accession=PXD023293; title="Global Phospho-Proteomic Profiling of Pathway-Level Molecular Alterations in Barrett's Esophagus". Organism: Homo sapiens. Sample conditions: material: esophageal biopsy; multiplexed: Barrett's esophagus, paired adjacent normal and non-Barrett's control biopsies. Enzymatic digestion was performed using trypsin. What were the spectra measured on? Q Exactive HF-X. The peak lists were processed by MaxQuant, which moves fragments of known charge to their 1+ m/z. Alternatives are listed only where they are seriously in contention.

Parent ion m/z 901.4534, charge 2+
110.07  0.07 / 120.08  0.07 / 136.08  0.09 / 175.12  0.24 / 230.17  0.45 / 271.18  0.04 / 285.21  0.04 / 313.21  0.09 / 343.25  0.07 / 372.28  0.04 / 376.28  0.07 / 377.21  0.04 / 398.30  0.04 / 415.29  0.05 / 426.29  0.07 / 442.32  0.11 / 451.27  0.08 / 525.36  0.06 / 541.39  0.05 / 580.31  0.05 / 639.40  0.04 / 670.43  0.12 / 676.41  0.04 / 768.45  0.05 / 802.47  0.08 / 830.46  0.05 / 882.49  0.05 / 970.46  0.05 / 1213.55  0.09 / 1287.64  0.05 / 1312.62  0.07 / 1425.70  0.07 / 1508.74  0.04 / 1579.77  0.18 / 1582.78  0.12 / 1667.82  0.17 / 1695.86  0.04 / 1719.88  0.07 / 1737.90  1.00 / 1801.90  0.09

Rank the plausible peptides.
[TMT6plex]-M[Oxidation]LVNENFEEYLR - very strong

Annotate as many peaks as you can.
{"175.12": "y1+ +R", "451.27": "y3+ +YL", "580.31": "y4+ +E", "970.46": "y7+ +NFE", "1213.55": "y9+ +NE", "1312.62": "y10+ +V", "1425.70": "y11+ +L", "377.21": "b1+ +[TMT6plex]-M[Oxidation]", "271.18": "y2-NH3+", "426.29": "b2-CH4SO+", "525.36": "b3-CH4SO+", "639.40": "b4-CH4SO+", "768.45": "b5-CH4SO+", "882.49": "b6-CH4SO+", "1287.64": "b9-CH4SO+", "1801.90": "p+", "120.08": "immonium F", "136.08": "immonium Y", "230.17": "intact tag"}

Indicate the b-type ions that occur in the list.
b1.

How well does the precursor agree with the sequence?
Expected m/z 901.4532; deviation +0.2 ppm.